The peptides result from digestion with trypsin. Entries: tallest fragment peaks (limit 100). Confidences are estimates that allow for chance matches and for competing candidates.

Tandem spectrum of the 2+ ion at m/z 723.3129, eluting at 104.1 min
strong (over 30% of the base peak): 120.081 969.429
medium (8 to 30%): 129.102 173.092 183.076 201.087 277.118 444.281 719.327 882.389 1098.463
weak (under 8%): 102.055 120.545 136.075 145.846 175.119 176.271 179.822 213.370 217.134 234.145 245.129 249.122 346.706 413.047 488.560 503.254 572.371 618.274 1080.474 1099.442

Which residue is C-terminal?
Arginine (R).

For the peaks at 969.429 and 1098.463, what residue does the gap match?
The residue mass of glutamate (E) is 129.043, which matches the gap of 129.034.

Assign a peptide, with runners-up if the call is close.
* EAFESYTDEAQR (99%)

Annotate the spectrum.
120.08 -> Imm-F, 969.43 -> y8, 719.33 -> y6, 201.09 -> b2, 882.39 -> y7, 277.12 -> int. FE, 173.09 -> a2, 1098.46 -> y9, 183.08 -> b2-18, 618.27 -> y5, 249.12 -> int. FE-28, 102.06 -> a1, 1080.47 -> y9-18, 175.12 -> y1, 503.25 -> y4, 136.08 -> Imm-Y